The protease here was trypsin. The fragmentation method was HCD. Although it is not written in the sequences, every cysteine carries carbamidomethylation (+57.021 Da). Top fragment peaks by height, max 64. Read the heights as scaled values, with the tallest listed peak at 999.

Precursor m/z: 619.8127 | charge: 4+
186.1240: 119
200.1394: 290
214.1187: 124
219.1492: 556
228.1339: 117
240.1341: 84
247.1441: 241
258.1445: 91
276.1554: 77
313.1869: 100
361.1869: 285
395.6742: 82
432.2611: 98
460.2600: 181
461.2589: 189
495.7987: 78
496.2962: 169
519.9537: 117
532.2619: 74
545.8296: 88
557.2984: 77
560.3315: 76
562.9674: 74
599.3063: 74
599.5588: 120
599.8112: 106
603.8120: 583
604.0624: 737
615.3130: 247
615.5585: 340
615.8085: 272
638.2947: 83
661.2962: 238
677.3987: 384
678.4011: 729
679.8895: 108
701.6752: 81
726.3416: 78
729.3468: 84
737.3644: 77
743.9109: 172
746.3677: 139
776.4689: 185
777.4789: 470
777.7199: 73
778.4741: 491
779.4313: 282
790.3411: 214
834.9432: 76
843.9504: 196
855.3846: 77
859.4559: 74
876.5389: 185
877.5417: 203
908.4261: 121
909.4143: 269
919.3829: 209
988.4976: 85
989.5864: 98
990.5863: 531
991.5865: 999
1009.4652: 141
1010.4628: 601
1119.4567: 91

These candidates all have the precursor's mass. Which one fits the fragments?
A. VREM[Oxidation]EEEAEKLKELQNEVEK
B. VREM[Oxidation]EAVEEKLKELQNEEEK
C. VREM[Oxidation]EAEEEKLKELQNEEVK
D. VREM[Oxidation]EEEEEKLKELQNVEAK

Option A.

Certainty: high, 99%
Peak labels: 604.0624 precursor-CH4SO^4+ isotope | 603.8120 precursor-CH4SO^4+ | 615.5585 precursor-NH3^4+ | 779.4313 y13^2+ | 615.8085 precursor-NH3^4+ isotope | 615.3130 precursor-H2O^4+ | 661.2962 b5 | 790.3411 b6 | 919.3829 b7 | 843.9504 y14^2+ | 743.9109 y12^2+ | 746.3677 y6 | 519.9537 y13^3+ | 1119.4567 b9 | 258.1445 y2-H2O | 988.4976 y8 | 729.3468 y6-NH3 | 395.6742 b6^2+ | 726.3416 b6-CH4SO | 276.1554 y2 | 855.3846 b7-CH4SO | 834.9432 y14-H2O^2+ | 532.2619 b4 | 562.9674 y14^3+ | 859.4559 y7